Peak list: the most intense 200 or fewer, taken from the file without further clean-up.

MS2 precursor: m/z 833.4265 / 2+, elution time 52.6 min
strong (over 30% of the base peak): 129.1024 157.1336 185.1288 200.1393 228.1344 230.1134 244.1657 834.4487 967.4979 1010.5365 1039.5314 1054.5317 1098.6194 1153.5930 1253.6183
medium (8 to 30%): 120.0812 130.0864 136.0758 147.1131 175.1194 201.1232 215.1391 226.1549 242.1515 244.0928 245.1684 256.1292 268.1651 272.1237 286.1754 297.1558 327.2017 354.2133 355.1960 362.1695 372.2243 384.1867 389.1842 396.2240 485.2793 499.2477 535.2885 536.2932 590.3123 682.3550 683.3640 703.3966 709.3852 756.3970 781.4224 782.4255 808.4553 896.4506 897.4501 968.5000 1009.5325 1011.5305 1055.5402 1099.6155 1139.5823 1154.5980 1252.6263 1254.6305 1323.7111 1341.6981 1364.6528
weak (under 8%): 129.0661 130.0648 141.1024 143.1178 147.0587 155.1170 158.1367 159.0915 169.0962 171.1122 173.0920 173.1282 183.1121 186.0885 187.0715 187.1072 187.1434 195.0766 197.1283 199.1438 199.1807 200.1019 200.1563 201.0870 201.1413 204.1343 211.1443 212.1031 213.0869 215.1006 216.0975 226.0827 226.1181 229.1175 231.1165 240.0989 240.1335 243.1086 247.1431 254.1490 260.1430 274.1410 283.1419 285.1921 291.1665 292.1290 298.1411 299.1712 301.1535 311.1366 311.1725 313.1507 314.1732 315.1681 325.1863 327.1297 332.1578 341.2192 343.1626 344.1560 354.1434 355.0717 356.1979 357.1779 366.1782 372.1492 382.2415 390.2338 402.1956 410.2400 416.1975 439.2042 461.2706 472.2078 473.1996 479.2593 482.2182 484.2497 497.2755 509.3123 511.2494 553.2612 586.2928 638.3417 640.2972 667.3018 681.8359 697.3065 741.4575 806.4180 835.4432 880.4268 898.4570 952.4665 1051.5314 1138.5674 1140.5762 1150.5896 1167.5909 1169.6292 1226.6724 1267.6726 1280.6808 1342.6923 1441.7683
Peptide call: ALTQNELDVFYQPK, very strong, 99%
Modified residues: none | Mass error: -1.5 ppm | Cleavages seen: 12 of 13 | Residues whose order the peaks leave open: A1-L2
Fragment annotation:
120.0812	imm(F)
129.1024	y1-H2O
130.0864	y1-NH3
136.0758	imm(Y)
147.1131	y1
157.1336	a2
158.1367	a2 isotope
185.1288	b2
226.1549	y2-H2O
244.1657	y2
245.1684	y2 isotope
268.1651	b3-H2O
286.1754	b3
344.1560	TQN internal
354.1434	QNE-H2O internal
354.2133	y3-H2O
355.1960	y3-NH3
356.1979	y3-NH3 isotope
357.1779	NEL internal
362.1695	DVF internal
372.1492	QNE internal
372.2243	y3
389.1842	YQP internal
396.2240	b4-H2O
473.1996	TQNE internal
511.2494	b5-NH3
535.2885	y4
536.2932	y4 isotope
640.2972	b6-NH3
681.8359	y11-H2O²⁺
682.3550	y5
683.3640	y5 isotope
781.4224	y6
782.4255	y6 isotope
896.4506	y7
1009.5325	y8
1138.5674	y9
1252.6263	y10

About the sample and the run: The protein sample was treated with trypsin for digestion. Precursors were fragmented using HCD; instrument: Q Exactive Plus.